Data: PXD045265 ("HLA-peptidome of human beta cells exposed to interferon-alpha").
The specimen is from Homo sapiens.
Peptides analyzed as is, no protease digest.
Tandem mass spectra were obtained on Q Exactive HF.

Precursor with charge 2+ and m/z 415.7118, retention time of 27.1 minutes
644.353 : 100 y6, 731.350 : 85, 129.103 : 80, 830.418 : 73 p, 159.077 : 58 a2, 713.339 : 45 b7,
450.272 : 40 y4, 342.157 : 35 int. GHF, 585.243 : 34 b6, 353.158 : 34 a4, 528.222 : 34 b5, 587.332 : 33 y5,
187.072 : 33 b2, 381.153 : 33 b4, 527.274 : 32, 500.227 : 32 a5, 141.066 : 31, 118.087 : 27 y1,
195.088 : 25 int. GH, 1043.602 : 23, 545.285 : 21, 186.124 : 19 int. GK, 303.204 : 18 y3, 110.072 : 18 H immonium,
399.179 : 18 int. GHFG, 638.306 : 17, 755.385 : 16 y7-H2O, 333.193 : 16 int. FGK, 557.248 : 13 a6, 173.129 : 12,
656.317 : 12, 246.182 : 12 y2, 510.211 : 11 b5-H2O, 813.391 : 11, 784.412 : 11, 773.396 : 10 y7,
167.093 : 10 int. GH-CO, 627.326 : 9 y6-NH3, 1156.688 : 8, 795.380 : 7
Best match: GEGHFGKV (very high, 99%)
Modified residues: none; Precursor error: +1.0 ppm; Matched intensity: 70%; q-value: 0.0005; Measured neutral mass: 829.409 Da